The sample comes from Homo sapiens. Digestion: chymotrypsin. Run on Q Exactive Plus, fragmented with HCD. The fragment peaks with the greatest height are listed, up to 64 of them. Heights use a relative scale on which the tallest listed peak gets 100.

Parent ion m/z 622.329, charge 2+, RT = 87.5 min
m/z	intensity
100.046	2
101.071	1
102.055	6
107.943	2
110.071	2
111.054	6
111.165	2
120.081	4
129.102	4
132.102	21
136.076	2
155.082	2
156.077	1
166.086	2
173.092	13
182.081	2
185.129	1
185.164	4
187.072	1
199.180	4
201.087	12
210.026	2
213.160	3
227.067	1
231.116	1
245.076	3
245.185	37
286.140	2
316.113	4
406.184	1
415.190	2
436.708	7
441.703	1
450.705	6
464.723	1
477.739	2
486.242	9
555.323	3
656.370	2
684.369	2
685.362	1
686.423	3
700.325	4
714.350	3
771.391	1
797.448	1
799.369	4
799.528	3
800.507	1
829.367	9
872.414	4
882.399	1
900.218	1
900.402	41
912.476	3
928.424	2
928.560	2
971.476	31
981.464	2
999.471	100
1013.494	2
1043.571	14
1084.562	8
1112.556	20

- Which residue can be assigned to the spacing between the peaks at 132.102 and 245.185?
  The spacing of 113.083 matches leucine or isoleucine (L/I), whose residue mass is 113.084.

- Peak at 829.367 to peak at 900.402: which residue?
  The interval measures 71.035 and matches alanine (A), residue mass 71.037.

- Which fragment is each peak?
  [(102.055, "immonium E"), (132.102, "y1"), (173.092, "a2"), (185.164, "int(VL-CO)"), (187.072, "int(DA)"), (201.087, "b2"), (213.160, "int(VL)"), (227.067, "int(ED-H2O)"), (245.076, "int(ED)"), (245.185, "y2"), (286.140, "int(DAV)"), (316.113, "b3"), (406.184, "b7-H2O++"), (415.190, "b7++"), (441.703, "b8-H2O++"), (450.705, "b8++"), (686.423, "y6"), (829.367, "b7"), (872.414, "a8"), (882.399, "b8-H2O"), (900.402, "b8"), (971.476, "a9"), (981.464, "b9-H2O"), (999.471, "b9"), (1043.571, "y9"), (1084.562, "a10"), (1112.556, "b10")]

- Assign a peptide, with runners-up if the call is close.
  1. AEDELRDAVLL | 99%

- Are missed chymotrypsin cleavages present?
  Yes, 2; the enzyme did not cut after L5 and L10.

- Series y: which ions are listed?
  y1, y2, y6 and y9.

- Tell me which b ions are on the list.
  b2, b3, b7, b8, b9 and b10.